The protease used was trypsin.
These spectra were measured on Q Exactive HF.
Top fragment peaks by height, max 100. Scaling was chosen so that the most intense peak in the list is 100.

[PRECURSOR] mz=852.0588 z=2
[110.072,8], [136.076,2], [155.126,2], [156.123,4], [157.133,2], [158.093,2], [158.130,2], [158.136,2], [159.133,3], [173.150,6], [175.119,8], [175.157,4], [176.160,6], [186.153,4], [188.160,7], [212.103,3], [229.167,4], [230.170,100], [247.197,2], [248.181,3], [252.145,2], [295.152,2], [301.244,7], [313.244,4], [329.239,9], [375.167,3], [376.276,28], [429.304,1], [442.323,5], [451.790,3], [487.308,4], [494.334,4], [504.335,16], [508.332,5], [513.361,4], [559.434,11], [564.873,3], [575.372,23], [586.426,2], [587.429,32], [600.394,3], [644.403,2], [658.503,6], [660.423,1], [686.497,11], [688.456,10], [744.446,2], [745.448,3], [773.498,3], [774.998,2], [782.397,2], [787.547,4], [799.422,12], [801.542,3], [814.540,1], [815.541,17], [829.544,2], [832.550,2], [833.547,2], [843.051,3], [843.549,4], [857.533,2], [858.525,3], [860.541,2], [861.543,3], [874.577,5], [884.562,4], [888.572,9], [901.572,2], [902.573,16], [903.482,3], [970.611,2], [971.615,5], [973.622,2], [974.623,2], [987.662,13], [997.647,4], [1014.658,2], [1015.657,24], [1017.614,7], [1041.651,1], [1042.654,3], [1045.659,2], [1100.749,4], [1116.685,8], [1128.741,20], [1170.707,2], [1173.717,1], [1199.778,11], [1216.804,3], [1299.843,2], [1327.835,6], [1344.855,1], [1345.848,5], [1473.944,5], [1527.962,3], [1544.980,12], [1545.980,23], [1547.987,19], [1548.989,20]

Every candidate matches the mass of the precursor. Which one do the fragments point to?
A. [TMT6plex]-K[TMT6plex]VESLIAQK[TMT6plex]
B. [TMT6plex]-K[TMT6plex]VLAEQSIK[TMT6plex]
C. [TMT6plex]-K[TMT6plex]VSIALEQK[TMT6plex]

Result: A, [TMT6plex]-K[TMT6plex]VESLIAQK[TMT6plex]. Matches among the b and y ions: 20 for A, 6 for B and 9 for C.

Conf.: high, 99%
Peaks accounted for: [(230.17, "whole tag"), (376.28, "y(1)"), (451.79, "b(4) 2+"), (487.31, "y(2)-NH3"), (504.34, "y(2)"), (508.33, "b(5) 2+"), (559.43, "a(1)"), (564.87, "b(6) 2+"), (575.37, "y(3)"), (587.43, "b(1)"), (600.39, "b(7) 2+"), (658.50, "a(2)"), (686.50, "b(2)"), (688.46, "y(4)"), (787.55, "a(3)"), (801.54, "y(5)"), (815.54, "b(3)"), (843.05, "precursor-H2O 2+"), (843.55, "precursor-NH3 2+"), (874.58, "a(4)"), (884.56, "b(4)-H2O"), (888.57, "y(6)"), (902.57, "b(4)"), (987.66, "a(5)"), (997.65, "b(5)-H2O"), (1015.66, "b(5)"), (1017.61, "y(7)"), (1100.75, "a(6)"), (1116.69, "y(8)"), (1128.74, "b(6)"), (1199.78, "b(7)"), (1299.84, "a(8)"), (1327.84, "b(8)")]